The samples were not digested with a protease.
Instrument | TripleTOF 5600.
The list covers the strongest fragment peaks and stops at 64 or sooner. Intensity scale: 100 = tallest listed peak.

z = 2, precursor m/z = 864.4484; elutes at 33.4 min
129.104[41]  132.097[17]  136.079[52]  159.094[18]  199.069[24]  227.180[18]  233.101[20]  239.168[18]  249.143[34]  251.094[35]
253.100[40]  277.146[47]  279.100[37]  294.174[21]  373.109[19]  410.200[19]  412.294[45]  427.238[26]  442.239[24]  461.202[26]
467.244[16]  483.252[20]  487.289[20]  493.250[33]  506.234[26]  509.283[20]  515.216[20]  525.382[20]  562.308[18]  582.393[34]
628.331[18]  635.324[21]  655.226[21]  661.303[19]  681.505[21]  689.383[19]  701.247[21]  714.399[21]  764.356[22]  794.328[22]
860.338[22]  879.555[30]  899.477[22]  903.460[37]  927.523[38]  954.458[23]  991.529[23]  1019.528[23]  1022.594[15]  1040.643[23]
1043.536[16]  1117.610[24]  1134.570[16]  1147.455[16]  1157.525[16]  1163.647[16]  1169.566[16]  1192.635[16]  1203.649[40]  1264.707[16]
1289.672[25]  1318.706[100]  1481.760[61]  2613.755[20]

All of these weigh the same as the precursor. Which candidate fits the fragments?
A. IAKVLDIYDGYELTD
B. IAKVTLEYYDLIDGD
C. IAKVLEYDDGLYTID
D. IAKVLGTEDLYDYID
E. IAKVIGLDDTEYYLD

Final answer: D, IAKVLGTEDLYDYID. For the b and y ions, the match counts are 2 for A, 1 for B, 3 for C, 8 for D and 6 for E.

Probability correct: 0.99
Annotated peaks: 136.079 is imm Y, 410.200 is y3, 412.294 is b4, 525.382 is b5, 582.393 is b6, 927.523 is b9, 1022.594 is b10-H2O, 1203.649 is b11, 1318.706 is b12, 1481.760 is b13